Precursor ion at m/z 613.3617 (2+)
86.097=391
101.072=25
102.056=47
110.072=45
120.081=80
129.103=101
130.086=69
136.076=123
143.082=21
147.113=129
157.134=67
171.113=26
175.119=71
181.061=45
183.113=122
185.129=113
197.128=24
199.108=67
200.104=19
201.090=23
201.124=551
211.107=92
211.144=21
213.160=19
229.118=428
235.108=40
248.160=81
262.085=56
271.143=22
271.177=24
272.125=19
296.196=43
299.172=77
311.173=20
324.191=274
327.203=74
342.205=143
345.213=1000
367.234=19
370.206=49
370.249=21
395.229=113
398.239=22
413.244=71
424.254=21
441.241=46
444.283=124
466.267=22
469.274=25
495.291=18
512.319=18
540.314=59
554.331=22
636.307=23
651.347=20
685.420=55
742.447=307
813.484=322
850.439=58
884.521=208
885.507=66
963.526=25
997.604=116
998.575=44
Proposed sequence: EVLAAGAGLVPTK
Assignment confidence: 99%
Lower-ranked matches: none
Chemical formula: C55H96N14O17
Theoretical neutral mass: 1224.7078 Da
Share of listed intensity explained: 81%
Bonds covered: 9 of 12
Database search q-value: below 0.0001
Neutral mass: 1224.709 Da
Order taken from the database: E1-V2, A7-L9
Fragment ions:
y1: 147.113
y2: 248.160
y3: 345.213
y4: 444.283
y7: 685.420
y8: 742.447
y9: 813.484
y10: 884.521
y11: 997.604
b2: 229.118
b3: 342.205
b4: 413.244
y1-18: 129.103
y1-17: 130.086
y3-18: 327.203
y9-18^2: 398.239
b2-18: 211.107
b3-18: 324.191
b4-18: 395.229
b5-18: 466.267
b8-18: 651.347
a1: 102.056
a2: 201.124
internal-AA: 143.082
internal-LA-28: 157.134
internal-GL: 171.113
internal-LA: 185.129
internal-VP: 197.128
internal-PT: 199.108
internal-AAG: 200.104
internal-VL: 213.160
internal-AAGA: 271.143
internal-GAGL: 299.172
internal-GLVP: 367.234
immonium L/I: 86.097

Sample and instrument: Sample species: Verticillium dahliae JR2. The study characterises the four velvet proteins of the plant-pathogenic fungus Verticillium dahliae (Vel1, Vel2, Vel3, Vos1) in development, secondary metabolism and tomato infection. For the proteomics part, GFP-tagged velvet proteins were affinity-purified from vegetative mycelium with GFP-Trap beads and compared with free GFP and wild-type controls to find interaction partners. Conditions of this sample: strain: JR2; material: mycelium; medium: potato dextrose medium; time: 72 h growth; extract: GFP-Trap affinity pull-down. The digest was prepared with trypsin. Acquisition instrument: Q Exactive HF. Fragment peaks have been charge-reduced to 1+ wherever their charge could be determined.